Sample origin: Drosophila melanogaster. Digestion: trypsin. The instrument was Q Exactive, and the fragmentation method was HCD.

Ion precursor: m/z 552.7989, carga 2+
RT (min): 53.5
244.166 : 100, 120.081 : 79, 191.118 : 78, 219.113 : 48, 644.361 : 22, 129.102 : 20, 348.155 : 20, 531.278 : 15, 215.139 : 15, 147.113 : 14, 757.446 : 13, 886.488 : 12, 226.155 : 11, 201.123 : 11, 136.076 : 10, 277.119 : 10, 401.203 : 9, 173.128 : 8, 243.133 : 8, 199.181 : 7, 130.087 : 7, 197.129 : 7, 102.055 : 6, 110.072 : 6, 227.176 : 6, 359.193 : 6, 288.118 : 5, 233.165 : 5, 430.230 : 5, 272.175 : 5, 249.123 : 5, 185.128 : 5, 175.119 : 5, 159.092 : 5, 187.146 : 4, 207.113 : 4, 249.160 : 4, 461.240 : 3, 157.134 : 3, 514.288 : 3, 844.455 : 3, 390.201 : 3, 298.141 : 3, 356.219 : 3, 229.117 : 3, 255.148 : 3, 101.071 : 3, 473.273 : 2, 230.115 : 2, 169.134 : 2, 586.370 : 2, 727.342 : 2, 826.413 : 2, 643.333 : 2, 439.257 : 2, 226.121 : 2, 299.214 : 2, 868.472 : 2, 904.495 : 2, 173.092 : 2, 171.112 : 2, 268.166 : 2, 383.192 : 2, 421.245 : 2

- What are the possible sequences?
  AFEILTADPK [99%]

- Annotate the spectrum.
  102.055 = E immonium; 120.081 = F immonium; 129.102 = y1-H2O; 130.087 = y1-NH3; 147.113 = y1; 173.092 = TA internal; 187.146 = LT-CO internal; 191.118 = a2; 197.129 = LT-H2O internal; 199.181 = IL-CO internal; 215.139 = LT internal; 219.113 = b2; 226.155 = y2-H2O; 227.176 = IL internal; 243.133 = EI internal; 244.166 = y2; 249.123 = FE-CO internal; 277.119 = FE internal; 288.118 = TAD internal; 348.155 = b3; 356.219 = EIL internal; 359.193 = y3; 390.201 = FEI internal; 401.203 = LTAD internal; 430.230 = y4; 461.240 = b4; 531.278 = y5; 644.361 = y6; 757.446 = y7; 868.472 = y8-H2O; 886.488 = y8

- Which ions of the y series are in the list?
  y1, y2, y3, y4, y5, y6, y7 and y8.

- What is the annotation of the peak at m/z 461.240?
  m/z 461.240 is b4: the first 4 residues (AFEI), charge 1+.